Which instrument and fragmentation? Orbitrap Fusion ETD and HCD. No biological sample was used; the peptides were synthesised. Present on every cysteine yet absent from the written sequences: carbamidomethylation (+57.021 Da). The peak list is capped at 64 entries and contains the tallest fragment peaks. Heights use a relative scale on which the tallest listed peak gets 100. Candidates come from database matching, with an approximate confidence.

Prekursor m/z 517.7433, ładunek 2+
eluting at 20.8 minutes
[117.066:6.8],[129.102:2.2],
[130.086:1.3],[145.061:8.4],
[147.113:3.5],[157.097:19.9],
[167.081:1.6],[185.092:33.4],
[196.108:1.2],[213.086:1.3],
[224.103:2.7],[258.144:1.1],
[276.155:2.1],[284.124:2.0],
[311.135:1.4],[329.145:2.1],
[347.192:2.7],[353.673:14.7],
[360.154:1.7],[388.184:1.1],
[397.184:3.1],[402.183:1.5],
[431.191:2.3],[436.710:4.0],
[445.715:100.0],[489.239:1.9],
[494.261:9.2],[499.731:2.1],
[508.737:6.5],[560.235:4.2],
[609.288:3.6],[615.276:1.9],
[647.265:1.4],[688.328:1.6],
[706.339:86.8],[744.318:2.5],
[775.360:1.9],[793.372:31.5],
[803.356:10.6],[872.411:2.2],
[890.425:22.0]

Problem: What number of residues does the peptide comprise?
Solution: The peptide is 10 residues long.

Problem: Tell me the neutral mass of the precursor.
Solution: (m/z − 1.00728) × 2 = 1033.472 Da.

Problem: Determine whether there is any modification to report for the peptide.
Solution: Modifications to report: none.

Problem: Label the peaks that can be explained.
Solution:
  147.113 y1
  276.155 y2
  347.192 y3
  494.261 y4
  609.288 y5
  706.339 y6
  353.673 y6++
  793.372 y7
  890.425 y8
  445.715 y8++
  145.061 b2
  329.145 b4
  129.102 y1-H2O
  130.086 y1-NH3
  258.144 y2-H2O
  688.328 y6-H2O
  775.360 y7-H2O
  388.184 y7-H2O++
  872.411 y8-H2O
  436.710 y8-H2O++
  224.103 b3-H2O
  311.135 b4-H2O
  117.066 a2
  508.737 parent-H2O++
  157.097 internal SP-CO
  167.081 internal SP-H2O
  185.092 internal SP
  213.086 internal PD
  360.154 internal PDF
  431.191 internal PDFA
  560.235 internal PDFAE
  615.276 internal PSPDFA

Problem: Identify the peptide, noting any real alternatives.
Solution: GSPSPDFAEK [99%]

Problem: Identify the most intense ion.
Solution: m/z 445.715 corresponds to y8++, i.e. the last 8 residues (PSPDFAEK), charge 2+.

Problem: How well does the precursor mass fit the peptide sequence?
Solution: The theoretical m/z is 517.7431, which gives an error of +0.4 ppm.

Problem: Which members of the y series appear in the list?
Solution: y1, y2, y3, y4, y5, y6, y7 and y8.

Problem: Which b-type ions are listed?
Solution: b2 and b4.